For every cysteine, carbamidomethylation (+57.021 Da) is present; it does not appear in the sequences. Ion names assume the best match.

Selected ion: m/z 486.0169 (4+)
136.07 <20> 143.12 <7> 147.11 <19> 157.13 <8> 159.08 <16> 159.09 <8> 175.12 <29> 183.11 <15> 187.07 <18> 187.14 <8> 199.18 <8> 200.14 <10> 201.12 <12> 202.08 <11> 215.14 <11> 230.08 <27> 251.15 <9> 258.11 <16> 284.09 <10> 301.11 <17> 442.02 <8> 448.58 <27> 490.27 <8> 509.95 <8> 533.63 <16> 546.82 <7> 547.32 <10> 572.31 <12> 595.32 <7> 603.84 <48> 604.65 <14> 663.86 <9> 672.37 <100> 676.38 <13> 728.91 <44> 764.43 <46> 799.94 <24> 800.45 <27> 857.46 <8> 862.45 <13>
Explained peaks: y1 175.12; y5 676.38; y7++ 490.27; y8++ 546.82; y9++ 603.84; y10++ 672.37; y10+++ 448.58; y11++ 728.91; y12++ 764.43; y12+++ 509.95; y13++ 799.94; y13+++ 533.63; y14++ 857.46; y9-NH3++ 595.32; y10-NH3++ 663.86; a2 200.14; internal-DA-CO 159.08; internal-DA 187.07; internal-ND-CO 202.08; internal-ND 230.08; internal-LH 251.15; internal-DAA 258.11; internal-NDA 301.11; Y immonium 136.07; y8++ isotope 547.32; y13++ isotope 800.45
Likeliest peptide: INDAALHNIFRPYIQR
Est. probability: 99%
PTMs: none; Elemental formula: C88H137N27O23; Theoretical neutral mass: 1940.0381 Da; Intensity explained: 79%; Bonds covered: 10 of 15; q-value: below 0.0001; Species: Sparus aurata; Order not shown by the fragments: I1-N2, F10-R11, P12-Q15

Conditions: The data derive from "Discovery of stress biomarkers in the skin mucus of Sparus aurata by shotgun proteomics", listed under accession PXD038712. Biological source: Sparus aurata. Sample details: material: skin mucus; treatment: hypoxia. The digesting enzyme was trypsin. Mass spectrometer: Q Exactive.